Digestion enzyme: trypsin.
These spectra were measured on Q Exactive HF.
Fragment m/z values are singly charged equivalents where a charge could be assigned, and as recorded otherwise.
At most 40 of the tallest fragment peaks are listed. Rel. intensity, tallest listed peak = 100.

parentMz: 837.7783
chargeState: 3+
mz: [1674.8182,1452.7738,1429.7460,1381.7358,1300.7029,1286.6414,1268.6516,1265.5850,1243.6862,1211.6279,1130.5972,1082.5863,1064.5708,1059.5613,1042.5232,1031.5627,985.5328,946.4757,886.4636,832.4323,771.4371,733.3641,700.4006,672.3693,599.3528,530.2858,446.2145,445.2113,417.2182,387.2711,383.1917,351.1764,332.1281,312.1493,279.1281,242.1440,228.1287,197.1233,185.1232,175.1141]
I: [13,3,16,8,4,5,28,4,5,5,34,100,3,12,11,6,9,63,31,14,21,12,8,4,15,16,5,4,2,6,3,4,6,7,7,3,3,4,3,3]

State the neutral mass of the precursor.
2510.313 Da, calculated as (m/z − 1.00728) × 3.

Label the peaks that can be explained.
387.2711 = y3 +VLR; 599.3528 = y5 +PD; 700.4006 = y6 +T; 771.4371 = y7 +A; 886.4636 = y8 +D; 985.5328 = y9 +V; 1082.5863 = y10 +P; 1211.6279 = y11 +E; 1268.6516 = y12 +G; 1381.7358 = y13 +L; 1452.7738 = y14 +A; 351.1764 = b4; 733.3641 = b8; 832.4323 = b9 +V; 946.4757 = b10 +N; 1059.5613 = b11 +L; 530.2858 = b11 2+; 1130.5972 = b12 +A; 1243.6862 = b13 +L; 1300.7029 = b14 +G; 1429.7460 = b15 +E; 1064.5708 = y10-H2O; 1031.5627 = a11; 383.1917 = PDGL internal

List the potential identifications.
AAAHPDGLVNLALGEPVDATPDVLR (secure, 99%)

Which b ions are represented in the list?
b4, b8, b9, b10, b11, b12, b13, b14 and b15.

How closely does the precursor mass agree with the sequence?
Calc. m/z 837.7782, error +0.1 ppm.